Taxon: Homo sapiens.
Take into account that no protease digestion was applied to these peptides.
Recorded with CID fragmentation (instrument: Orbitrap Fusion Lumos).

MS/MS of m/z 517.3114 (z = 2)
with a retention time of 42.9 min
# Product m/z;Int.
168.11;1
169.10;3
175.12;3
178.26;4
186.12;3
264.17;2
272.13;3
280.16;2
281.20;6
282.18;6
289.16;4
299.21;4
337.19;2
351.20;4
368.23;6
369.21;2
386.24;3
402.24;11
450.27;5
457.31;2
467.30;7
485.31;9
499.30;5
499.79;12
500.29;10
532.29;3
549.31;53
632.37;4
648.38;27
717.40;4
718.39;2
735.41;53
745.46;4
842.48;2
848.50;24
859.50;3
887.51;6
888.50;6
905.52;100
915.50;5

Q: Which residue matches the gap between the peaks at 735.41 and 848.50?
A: The match is leucine or isoleucine (L/I): gap 113.09, residue mass 113.08.

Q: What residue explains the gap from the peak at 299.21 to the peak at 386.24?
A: That is a gap of 87.03, so it matches serine (S) (residue mass 87.03).

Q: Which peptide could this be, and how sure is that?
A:
- KGLSVFLNR (confident)

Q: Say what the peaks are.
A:
- 175.12: y1
- 289.16: y2
- 402.24: y3
- 549.31: y4
- 648.38: y5
- 735.41: y6
- 848.50: y7
- 905.52: y8
- 186.12: b2
- 299.21: b3
- 386.24: b4
- 485.31: b5
- 632.37: b6
- 745.46: b7
- 859.50: b8
- 272.13: y2-17
- 532.29: y4-17
- 717.40: y6-18
- 718.39: y6-17
- 887.51: y8-18
- 888.50: y8-17
- 168.11: b2-18
- 169.10: b2-17
- 281.20: b3-18
- 282.18: b3-17
- 368.23: b4-18
- 369.21: b4-17
- 467.30: b5-18
- 842.48: b8-17
- 457.31: a5